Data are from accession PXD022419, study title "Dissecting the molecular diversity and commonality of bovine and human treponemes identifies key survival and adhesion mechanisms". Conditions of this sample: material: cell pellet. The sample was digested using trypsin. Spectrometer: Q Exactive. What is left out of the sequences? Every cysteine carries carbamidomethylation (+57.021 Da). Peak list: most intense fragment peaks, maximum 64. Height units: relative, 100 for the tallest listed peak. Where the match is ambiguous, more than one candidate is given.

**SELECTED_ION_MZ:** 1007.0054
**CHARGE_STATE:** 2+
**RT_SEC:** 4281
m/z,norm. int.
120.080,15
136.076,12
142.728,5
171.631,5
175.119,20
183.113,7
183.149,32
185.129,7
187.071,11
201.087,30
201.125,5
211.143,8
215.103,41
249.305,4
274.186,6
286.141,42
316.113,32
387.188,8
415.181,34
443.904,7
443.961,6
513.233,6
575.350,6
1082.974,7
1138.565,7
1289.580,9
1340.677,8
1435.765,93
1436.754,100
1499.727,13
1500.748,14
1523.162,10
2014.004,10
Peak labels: {"1435.765": "y(13)-64", "286.141": "b(3)", "215.103": "b(2)", "415.181": "b(4)", "316.113": "int(DAE)", "175.119": "y(1)", "120.080": "Imm-F", "387.188": "a(4)", "575.350": "y(5)"}
Peptide call: VDAEVPLSEM[+15.9949]FGFSTVLR (confidence 0.90)
Modifications: oxidation on M10
Precursor error: +1.9 ppm
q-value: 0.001
Source protein: Elongation factor G (fusA, A0A0B7GY56)
Precursor neutral mass: 2011.996 Da
Residues the ladder does not order: V1-D2, V5-F13, S14-L17